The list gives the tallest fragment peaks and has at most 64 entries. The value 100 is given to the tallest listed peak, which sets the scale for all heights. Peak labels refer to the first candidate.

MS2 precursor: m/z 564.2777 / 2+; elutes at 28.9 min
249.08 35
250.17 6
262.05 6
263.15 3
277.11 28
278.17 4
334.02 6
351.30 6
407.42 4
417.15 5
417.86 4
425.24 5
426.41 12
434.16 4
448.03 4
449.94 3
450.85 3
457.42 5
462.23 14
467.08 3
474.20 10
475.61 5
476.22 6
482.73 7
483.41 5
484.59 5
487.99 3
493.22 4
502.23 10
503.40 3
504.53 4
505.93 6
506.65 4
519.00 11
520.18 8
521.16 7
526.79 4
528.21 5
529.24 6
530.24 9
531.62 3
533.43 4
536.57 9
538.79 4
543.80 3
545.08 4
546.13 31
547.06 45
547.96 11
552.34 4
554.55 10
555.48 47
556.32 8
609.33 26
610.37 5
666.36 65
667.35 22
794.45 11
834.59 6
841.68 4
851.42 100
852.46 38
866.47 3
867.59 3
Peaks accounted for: 249.08 is a2; 277.11 is b2; 425.24 is y3; 426.41 is y8^2; 462.23 is b4; 502.23 is b5-NH3; 503.40 is b5-NH3 M+1; 555.48 is parent-H2O^2; 609.33 is y5; 610.37 is y5 M+1; 666.36 is y6; 667.35 is y6 M+1; 794.45 is y7; 851.42 is y8; 852.46 is y8 M+1; 866.47 is b8
ID: YLGQGPSYSR 0.99
Matched intensity: 57%
Bonds covered: 6 of 9
Source protein: Polysaccharide biosynthesis C-terminal domain-containing protein (SAMN02745229_00048, A0A1M5PNY8)
Protein's organism: Butyrivibrio fibrisolvens
Neutral mass: 1126.541 Da
Stretches of unproven order: Y1-L2, P6-S7, S9-R10

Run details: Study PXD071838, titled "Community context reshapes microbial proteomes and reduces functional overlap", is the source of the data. enzyme=trypsin. The fragmentation method was CID. MS2 resolution: low (0.5 m/z tolerance).